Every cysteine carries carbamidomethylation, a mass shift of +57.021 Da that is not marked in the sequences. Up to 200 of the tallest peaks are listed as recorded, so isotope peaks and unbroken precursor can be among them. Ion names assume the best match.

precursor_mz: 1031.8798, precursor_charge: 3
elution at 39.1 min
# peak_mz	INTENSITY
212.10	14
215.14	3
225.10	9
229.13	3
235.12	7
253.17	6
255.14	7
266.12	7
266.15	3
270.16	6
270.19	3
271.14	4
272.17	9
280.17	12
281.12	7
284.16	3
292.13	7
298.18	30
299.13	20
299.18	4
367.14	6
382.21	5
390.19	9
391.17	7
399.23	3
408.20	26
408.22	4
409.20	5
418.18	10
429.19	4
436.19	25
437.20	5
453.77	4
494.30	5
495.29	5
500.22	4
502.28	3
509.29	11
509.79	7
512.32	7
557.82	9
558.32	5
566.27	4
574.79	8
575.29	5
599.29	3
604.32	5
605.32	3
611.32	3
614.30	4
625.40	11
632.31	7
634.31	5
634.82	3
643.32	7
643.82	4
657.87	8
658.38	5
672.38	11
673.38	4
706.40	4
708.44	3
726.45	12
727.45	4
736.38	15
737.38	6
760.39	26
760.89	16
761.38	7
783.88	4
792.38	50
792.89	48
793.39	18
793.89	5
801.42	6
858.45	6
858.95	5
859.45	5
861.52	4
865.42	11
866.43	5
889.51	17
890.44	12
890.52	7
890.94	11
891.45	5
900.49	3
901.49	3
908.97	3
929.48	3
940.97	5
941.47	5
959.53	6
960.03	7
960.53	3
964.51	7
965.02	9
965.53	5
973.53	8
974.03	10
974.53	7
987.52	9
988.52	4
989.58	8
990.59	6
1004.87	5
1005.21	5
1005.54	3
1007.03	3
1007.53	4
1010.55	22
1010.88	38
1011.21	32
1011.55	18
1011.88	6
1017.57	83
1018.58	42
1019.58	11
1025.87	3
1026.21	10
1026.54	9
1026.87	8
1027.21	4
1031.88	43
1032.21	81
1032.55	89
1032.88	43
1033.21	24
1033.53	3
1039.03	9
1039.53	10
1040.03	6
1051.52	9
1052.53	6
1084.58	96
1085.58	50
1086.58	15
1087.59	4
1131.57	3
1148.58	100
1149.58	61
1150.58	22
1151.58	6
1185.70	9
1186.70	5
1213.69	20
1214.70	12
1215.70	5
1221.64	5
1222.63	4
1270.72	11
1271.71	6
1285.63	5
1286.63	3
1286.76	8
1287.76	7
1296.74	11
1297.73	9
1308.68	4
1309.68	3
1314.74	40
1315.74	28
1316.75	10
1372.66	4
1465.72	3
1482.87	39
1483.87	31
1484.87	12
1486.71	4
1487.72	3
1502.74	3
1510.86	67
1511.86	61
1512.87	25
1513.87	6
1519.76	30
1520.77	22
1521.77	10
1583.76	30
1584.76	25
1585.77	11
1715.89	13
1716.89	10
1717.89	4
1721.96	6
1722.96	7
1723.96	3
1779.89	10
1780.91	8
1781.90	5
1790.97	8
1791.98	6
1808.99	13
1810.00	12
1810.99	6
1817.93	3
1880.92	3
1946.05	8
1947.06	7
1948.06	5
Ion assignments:
int(PN)	212.10
int(LT)	215.14
int(SH)	225.10
int(HP)	235.12
b2-NH3	253.17
y2-NH3	255.14
int(PSV-H2O)	266.15
b2	270.19
y2	272.17
int(PVT-H2O)	280.17
int(PNS-H2O)	281.12
int(PSV)	284.16
int(YQ)	292.13
int(PVT)	298.18
int(PNS)	299.13
int(PVT) M+1	299.18
b3-NH3	382.21
b3	399.23
int(PVPN)	408.22
int(PNSH)	436.19
int(PNSH) M+1	437.20
int(PVTPV)	494.30
b4-NH3	495.29
y4-CH4SO	502.28
b8 2+	509.29
b8 2+ M+1	509.79
b4	512.32
b9 2+	557.82
b9 2+ M+1	558.32
y4	566.27
y10 2+	574.79
y10 2+ M+1	575.29
y11-CH4SO 2+	611.32
b5	625.40
int(PVPNSH)	632.31
y11-H2O 2+	634.31
y11-H2O 2+ M+1	634.82
y11 2+	643.32
y11 2+ M+1	643.82
b11 2+	657.87
b11 2+ M+1	658.38
y6-CH4SO	672.38
y6-CH4SO M+1	673.38
b12 2+	706.40
b6-H2O	708.44
b6	726.45
b6 M+1	727.45
y6	736.38
y6 M+1	737.38
y14-CH4SO 2+	760.39
y14-CH4SO 2+ M+1	760.89
y14-CH4SO 2+ M+2	761.38
y14-NH3 2+	783.88
y14 2+	792.38
y14 2+ M+1	792.89
y14 2+ M+2	793.39
y14 2+ M+3	793.89
y7-CH4SO	801.42
y16-CH4SO 2+	858.45
y16-CH4SO 2+ M+1	858.95
y16-CH4SO 2+ M+2	859.45
a7	861.52
y7	865.42
y7 M+1	866.43
b7	889.51
y16 2+	890.44
b7 M+1	890.52
y16 2+ M+1	890.94
y16 2+ M+2	891.45
y8-CH4SO	900.49
y17-CH4SO 2+	908.97
y17 2+	940.97
y17 2+ M+1	941.47
b17 2+	973.53
b17 2+ M+1	974.03
b17 2+ M+2	974.53
y9-CH4SO	987.52
y9-CH4SO M+1	988.52
a8	989.58
a8 M+1	990.59
y19-CH4SO 2+	1007.03
y19-CH4SO 2+ M+1	1007.53
parent-CH4SO 3+	1010.55
parent-CH4SO 3+ M+1	1010.88
parent-CH4SO 3+ M+2	1011.21
parent-CH4SO 3+ M+3	1011.55
b8	1017.57
b8 M+1	1018.58
b8 M+2	1019.58
parent-H2O 3+	1025.87
parent-NH3 3+	1026.21
parent-NH3 3+ M+1	1026.54
parent-NH3 3+ M+2	1026.87
parent-NH3 3+ M+3	1027.21
parent 3+	1031.88
parent 3+ M+1	1032.21
parent 3+ M+2	1032.55
parent 3+ M+3	1032.88
y19 2+	1039.03
y19 2+ M+1	1039.53
y19 2+ M+2	1040.03
y9	1051.52
y9 M+1	1052.53
y10-CH4SO	1084.58
y10-CH4SO M+1	1085.58
y10-CH4SO M+2	1086.58
y10-CH4SO M+3	1087.59
y10	1148.58
y10 M+1	1149.58
y10 M+2	1150.58
y10 M+3	1151.58
a10	1185.70
a10 M+1	1186.70
b10	1213.69
b10 M+1	1214.70
b10 M+2	1215.70
y11-CH4SO	1221.64
y11	1285.63
y11 M+1	1286.63
b11-H2O	1296.74
b11-H2O M+1	1297.73
b11	1314.74
b11 M+1	1315.74
b11 M+2	1316.75
y12	1372.66
a13	1482.87
a13 M+1	1483.87
a13 M+2	1484.87
y13	1486.71
y13 M+1	1487.72
b13	1510.86
b13 M+1	1511.86
b13 M+2	1512.87
b13 M+3	1513.87
y14-CH4SO	1519.76
y14-CH4SO M+1	1520.77
y14-CH4SO M+2	1521.77
y14	1583.76
y14 M+1	1584.76
y14 M+2	1585.77
y16-CH4SO	1715.89
y16-CH4SO M+1	1716.89
y16-CH4SO M+2	1717.89
b15	1721.96
b15 M+1	1722.96
b15 M+2	1723.96
y16	1779.89
b16-H2O	1790.97
b16-H2O M+1	1791.98
b16	1808.99
b16 M+1	1810.00
b16 M+2	1810.99
y17	1880.92
b17	1946.05
b17 M+1	1947.06
b17 M+2	1948.06
Candidate: IREILTYQPVTPVPNSHPSVEGIFM[+15.9949]PR
Estimated confidence: very high
Elemental formula: C140H221N37O40S
Error: +1.9 ppm
Intensity explained: 90%
Cleavages seen: 21 of 26
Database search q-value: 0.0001
Precursor neutral mass: 3092.618 Da
Residues whose order the peaks leave open: I1-R2, S19-V20, G22-I23, F24-M25, P26-R27

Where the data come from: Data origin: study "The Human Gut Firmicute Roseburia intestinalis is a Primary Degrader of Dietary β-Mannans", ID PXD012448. The sample material stems from Roseburia intestinalis L1-82. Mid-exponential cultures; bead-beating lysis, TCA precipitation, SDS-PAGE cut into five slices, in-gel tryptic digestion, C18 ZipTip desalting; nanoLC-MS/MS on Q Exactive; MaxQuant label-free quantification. The protein sample was treated with trypsin for digestion. Fragmentation was carried out by HCD, with Q Exactive as the instrument.